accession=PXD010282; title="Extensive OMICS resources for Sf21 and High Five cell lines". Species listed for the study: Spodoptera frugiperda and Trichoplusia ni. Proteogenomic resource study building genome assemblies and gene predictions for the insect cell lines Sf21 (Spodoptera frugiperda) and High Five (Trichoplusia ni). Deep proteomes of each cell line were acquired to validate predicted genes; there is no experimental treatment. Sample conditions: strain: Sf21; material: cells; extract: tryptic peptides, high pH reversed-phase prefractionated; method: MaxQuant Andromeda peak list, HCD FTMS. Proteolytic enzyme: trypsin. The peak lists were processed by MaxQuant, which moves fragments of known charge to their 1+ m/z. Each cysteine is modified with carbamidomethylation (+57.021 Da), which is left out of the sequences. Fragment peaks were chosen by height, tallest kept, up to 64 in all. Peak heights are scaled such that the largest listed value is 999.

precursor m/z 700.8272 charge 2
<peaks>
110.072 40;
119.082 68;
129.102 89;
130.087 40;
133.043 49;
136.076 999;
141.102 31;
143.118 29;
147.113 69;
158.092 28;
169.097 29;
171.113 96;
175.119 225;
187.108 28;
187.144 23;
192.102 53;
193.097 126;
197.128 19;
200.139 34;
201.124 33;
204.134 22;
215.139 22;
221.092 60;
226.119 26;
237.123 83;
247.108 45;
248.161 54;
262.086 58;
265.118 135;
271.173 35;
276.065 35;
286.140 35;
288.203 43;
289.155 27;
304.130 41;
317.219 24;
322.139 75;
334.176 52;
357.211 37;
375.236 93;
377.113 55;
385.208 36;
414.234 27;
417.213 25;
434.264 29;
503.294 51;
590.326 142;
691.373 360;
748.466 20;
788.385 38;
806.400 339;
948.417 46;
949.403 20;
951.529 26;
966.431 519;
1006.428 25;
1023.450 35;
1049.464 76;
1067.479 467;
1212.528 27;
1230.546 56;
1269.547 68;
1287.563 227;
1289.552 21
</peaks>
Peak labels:
mz,ion
133.043,immonium C(cam)
136.076,immonium Y
143.118,a2
158.092,y1-NH3
171.113,b2
175.119,y1
193.097,internal GY-CO
201.124,internal SI
221.092,internal GY
237.123,internal YT-CO
247.108,internal YT-H2O
262.086,internal TC
265.118,internal YT
276.065,internal CD
288.203,y2
304.130,internal GYT-H2O
322.139,internal GYT
334.176,b3
375.236,y3
377.113,internal TCD
417.213,b4-H2O
503.294,y4
590.326,y5
691.373,y6
788.385,y7-H2O
806.400,y7
948.417,y8-H2O
949.403,y8-NH3
966.431,y8
1049.464,y9-H2O
1067.479,y9
1212.528,y10-H2O
1230.546,y10
1269.547,y11-H2O
1287.563,y11
Candidates:
  IGYTCDTSQSIR | secure
PTMs: only the fixed ones; Chemical formula: C57H93N17O22S; Monoisotopic mass: 1399.6402 Da; Error: -0.2 ppm; Intensity explained: 82%; Backbone bonds with an ion: 11 of 11; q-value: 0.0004; Measured neutral mass: 1399.640 Da